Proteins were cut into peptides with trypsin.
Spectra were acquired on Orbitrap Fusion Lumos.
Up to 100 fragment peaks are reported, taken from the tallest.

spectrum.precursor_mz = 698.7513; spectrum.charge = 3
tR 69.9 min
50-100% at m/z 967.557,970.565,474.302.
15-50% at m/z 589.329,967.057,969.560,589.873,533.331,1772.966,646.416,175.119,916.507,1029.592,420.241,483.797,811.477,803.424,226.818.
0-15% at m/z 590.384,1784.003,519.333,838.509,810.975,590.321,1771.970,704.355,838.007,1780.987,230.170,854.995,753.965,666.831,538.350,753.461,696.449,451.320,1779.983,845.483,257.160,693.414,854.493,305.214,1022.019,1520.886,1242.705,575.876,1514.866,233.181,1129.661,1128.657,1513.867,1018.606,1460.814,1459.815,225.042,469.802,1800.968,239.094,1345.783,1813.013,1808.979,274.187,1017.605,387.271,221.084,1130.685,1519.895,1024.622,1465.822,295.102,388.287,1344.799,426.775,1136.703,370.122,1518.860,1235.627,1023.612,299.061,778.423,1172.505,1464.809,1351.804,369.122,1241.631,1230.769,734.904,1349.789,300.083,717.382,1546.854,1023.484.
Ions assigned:
mz,ion
175.12,y1
274.19,y2
387.27,y3
474.30,y4
589.33,y5
704.36,y6
803.42,y7
916.51,y8
1029.59,y9
1128.66,y10
1242.71,y11
838.01,y12++
420.24,b1
426.78,b2++
483.80,b3++
533.33,b4++
589.87,b5++
646.42,b6++
753.46,b8++
810.98,b9++
854.49,b10++
257.16,y2-NH3
845.48,b10-H2O++
305.21,whole tag
753.97,b8++ isotope
811.48,b9++ isotope
838.51,y12++ isotope
855.00,b10++ isotope
1129.66,y10 isotope
Ranking:
- (+304.21)-DK(+304.21)NVLLVDDSIVR: 0.99
Theoretical neutral mass: 2093.2341 Da
Matched intensity: 44%
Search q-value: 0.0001